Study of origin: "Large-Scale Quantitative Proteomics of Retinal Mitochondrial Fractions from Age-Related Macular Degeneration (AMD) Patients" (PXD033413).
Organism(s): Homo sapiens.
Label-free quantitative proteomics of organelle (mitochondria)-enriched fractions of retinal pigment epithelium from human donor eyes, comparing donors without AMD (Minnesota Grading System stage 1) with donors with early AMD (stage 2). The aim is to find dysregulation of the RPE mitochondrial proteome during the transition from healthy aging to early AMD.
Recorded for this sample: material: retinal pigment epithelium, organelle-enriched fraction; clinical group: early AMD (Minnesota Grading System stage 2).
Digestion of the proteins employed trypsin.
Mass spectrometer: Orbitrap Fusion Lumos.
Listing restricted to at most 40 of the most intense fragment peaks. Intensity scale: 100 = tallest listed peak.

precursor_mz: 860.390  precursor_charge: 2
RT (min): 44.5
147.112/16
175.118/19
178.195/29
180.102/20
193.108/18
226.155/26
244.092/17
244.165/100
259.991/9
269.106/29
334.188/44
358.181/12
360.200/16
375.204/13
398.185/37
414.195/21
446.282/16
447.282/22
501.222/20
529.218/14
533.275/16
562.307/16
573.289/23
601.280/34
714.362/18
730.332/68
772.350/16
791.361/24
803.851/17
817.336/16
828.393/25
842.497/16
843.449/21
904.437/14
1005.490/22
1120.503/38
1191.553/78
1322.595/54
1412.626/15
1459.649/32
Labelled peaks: 147.112 -> y1, 244.165 -> y2, 375.204 -> y3, 533.275 -> y5, 791.361 -> y7, 904.437 -> y8, 1005.490 -> y9, 1120.503 -> y10, 1191.553 -> y11, 1322.595 -> y12, 1459.649 -> y13, 730.332 -> y13^2+, 803.851 -> y14^2+, 398.185 -> b3, 529.218 -> b4, 226.155 -> y2-H2O, 358.181 -> y3-NH3, 334.188 -> b3-CH4SO, 828.393 -> parent-CH4SO^2+, 269.106 -> internal HM
Candidate sequences:
  LM(+15.99)HMADTIEEGTMPK (confident)
Modified residues: oxidation on M2; Theoretical neutral mass: 1718.7678 Da; Explained intensity: 64%; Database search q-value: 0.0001; Organism: Homo sapiens; Neutral mass: 1718.765 Da